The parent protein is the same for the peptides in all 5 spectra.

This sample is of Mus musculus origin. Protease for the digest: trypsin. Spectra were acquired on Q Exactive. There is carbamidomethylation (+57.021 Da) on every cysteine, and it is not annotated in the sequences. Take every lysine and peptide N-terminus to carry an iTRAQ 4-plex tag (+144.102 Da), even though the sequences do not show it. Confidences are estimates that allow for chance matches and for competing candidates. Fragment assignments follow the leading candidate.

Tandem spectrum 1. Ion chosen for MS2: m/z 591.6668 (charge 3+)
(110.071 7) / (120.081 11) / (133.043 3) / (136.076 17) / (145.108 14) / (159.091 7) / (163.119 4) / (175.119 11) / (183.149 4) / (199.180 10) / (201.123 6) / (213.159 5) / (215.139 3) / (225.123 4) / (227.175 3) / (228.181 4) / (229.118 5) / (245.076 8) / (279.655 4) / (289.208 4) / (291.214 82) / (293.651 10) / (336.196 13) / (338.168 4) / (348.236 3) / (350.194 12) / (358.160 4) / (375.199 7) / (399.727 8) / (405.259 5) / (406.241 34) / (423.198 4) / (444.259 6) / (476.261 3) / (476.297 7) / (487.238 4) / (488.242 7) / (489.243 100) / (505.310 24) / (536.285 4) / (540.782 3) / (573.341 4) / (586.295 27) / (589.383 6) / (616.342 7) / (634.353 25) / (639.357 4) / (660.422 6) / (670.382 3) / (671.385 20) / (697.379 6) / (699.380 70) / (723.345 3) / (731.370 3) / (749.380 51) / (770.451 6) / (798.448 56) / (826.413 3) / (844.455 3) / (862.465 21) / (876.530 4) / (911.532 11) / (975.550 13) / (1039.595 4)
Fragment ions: y1 at 291.214 | y2 at 406.241 | y3 at 505.310 | y4 at 634.353 | y5 at 749.380 | y6 at 862.465 | y7 at 975.550 | b2 at 375.199 | b3 at 489.243 | b4 at 586.295 | b5 at 699.380 | b6 at 798.448 | b7 at 911.532 | y4-H2O at 616.342 | y5-H2O at 731.370 | y6-H2O at 844.455 | a5 at 671.385 | a6 at 770.451 | internal LI-CO at 199.180 | internal ID-CO at 201.123 | internal LV at 213.159 | internal LI at 227.175 | internal ID at 229.118 | internal DE at 245.076 | internal IDE at 358.160 | tag ion at 145.108
Proposed peptide: TENPLVLIDEVDK
Reliability: 99%

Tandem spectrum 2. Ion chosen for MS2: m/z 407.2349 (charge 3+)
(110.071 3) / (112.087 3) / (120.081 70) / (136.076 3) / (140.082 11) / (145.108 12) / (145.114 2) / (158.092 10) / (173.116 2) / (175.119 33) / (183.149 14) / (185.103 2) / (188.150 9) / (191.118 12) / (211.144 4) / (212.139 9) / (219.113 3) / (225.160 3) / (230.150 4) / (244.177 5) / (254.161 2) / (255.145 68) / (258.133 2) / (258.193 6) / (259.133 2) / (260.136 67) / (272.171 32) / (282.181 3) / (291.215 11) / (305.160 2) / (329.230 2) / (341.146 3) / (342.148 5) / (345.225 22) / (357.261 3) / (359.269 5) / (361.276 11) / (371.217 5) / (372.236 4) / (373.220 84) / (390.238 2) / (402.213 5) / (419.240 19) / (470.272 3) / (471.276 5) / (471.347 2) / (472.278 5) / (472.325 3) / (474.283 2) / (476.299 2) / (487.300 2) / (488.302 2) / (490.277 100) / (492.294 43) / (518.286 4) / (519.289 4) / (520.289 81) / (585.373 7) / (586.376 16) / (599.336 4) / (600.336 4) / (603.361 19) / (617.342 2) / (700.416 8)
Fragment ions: y1 at 175.119 | y2 at 272.171 | y3 at 419.240 | y4 at 490.277 | y5 at 603.361 | y6 at 700.416 | b1 at 260.136 | b2 at 373.220 | b3 at 520.289 | b4 at 617.342 | y1-NH3 at 158.092 | y2-H2O at 254.161 | y2-NH3 at 255.145 | y3-NH3 at 402.213 | y8-NH3++ at 472.278 | b4-H2O at 599.336 | a2 at 345.225 | a3 at 492.294 | internal PI-CO at 183.149 | internal AF-CO at 191.118 | internal PI at 211.144 | internal AF at 219.113 | internal PIA at 282.181 | imm(R-NH3) at 112.087 | imm(F) at 120.081 | tag ion at 145.108
Proposed peptide: DIFPIAFPR
Reliability: 99%

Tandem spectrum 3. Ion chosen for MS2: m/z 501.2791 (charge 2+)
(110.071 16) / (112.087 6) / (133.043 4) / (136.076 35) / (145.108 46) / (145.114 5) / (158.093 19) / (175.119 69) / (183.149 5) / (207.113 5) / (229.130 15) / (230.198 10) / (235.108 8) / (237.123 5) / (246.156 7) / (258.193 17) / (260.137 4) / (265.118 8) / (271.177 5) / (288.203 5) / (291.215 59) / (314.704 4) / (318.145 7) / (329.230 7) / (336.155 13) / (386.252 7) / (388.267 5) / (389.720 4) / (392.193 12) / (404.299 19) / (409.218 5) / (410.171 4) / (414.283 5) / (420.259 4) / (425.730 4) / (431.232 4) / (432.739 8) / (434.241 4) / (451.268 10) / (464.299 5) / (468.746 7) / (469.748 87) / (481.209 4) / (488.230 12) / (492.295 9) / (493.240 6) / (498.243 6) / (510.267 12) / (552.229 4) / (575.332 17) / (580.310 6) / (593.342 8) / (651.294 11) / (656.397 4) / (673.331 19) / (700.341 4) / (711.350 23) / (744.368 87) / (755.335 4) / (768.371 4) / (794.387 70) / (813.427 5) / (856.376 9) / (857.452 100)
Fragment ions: y1 at 175.119 | y2 at 246.156 | y3 at 409.218 | y4 at 510.267 | y5 at 673.331 | y6 at 744.368 | b1 at 258.193 | b2 at 329.230 | b3 at 492.295 | b4 at 593.342 | y1-NH3 at 158.093 | y2-NH3 at 229.130 | y3-NH3 at 392.193 | y4-NH3 at 493.240 | b4-H2O at 575.332 | a1 at 230.198 | a3 at 464.299 | internal AYT-H2O at 318.145 | internal AYT at 336.155 | imm(R-NH3) at 112.087 | imm(Y) at 136.076 | tag ion at 145.108
Proposed peptide: IAYTYAR
Reliability: 99%

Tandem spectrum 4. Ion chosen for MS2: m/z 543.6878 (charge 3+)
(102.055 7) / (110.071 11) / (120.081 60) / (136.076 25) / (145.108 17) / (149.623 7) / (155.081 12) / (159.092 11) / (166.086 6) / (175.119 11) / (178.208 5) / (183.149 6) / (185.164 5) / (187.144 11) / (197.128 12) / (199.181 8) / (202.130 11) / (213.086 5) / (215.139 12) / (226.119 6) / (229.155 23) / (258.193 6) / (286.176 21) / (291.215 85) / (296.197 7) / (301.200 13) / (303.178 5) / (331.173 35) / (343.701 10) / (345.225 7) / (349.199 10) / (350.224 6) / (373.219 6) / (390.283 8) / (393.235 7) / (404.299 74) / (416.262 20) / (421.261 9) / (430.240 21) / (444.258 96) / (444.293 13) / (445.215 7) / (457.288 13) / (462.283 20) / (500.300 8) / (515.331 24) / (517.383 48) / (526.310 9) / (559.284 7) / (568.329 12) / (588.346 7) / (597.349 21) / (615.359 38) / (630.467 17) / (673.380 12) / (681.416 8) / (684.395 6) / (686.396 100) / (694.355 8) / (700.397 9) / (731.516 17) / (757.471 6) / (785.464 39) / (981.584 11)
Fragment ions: y1 at 291.215 | y2 at 404.299 | y3 at 517.383 | y4 at 630.467 | y5 at 731.516 | b3 at 457.288 | b5 at 615.359 | b6 at 686.396 | b7 at 785.464 | b4-H2O at 526.310 | b5-H2O at 597.349 | b9-H2O at 981.584 | a7 at 757.471 | internal LT-CO at 187.144 | internal LT-H2O at 197.128 | internal LT at 215.139 | tag ion at 145.108
Proposed peptide: AQLSAAVLTLLIK
Reliability: 99%

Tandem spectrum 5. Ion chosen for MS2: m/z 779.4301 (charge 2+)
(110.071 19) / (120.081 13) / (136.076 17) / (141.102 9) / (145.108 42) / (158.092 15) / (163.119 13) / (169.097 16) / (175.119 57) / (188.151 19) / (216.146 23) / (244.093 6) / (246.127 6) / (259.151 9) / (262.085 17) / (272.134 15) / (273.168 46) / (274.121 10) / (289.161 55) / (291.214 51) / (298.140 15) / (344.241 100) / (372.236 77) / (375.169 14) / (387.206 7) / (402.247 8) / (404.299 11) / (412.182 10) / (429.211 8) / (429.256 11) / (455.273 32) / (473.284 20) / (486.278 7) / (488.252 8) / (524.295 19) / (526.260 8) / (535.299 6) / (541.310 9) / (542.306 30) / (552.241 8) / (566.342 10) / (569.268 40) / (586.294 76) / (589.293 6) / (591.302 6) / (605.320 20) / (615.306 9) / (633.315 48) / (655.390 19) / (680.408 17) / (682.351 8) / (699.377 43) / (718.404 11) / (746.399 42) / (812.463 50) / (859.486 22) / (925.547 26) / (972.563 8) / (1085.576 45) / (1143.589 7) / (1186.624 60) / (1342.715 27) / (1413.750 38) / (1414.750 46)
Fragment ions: y1 at 175.119 | y2 at 289.161 | y5 at 586.294 | y6 at 699.377 | y7 at 812.463 | y8 at 925.547 | y9 at 1085.576 | y10 at 1186.624 | y12 at 1342.715 | b1 at 216.146 | b2 at 273.168 | b3 at 372.236 | b4 at 473.284 | b5 at 633.315 | b6 at 746.399 | b7 at 859.486 | b8 at 972.563 | y1-NH3 at 158.092 | y2-NH3 at 272.134 | y5-NH3 at 569.268 | y6-NH3 at 682.351 | b4-H2O at 455.273 | b5-H2O at 615.306 | a1 at 188.151 | a3 at 344.241 | a5 at 605.320 | a6 at 718.404 | internal PA-CO at 141.102 | internal PA at 169.097 | internal EN at 244.093 | internal CI-CO at 246.127 | internal TC at 262.085 | internal CI at 274.121 | internal PAE at 298.140 | internal TCI at 375.169 | internal CII at 387.206 | internal PAEN at 412.182 | internal TCII at 488.252 | tag ion at 145.108
Proposed peptide: AGVTCIILPAENR
Reliability: 99%

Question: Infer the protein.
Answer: Lon protease homolog, mitochondrial (Lonp1, Q8CGK3).

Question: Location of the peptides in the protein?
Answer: TENPLVLIDEVDK (571-583), AQLSAAVLTLLIK (678-690), IAYTYAR (805-811), AGVTCIILPAENR (894-906), DIFPIAFPR (930-938).

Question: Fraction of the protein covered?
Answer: 6% (55 of 949 residues).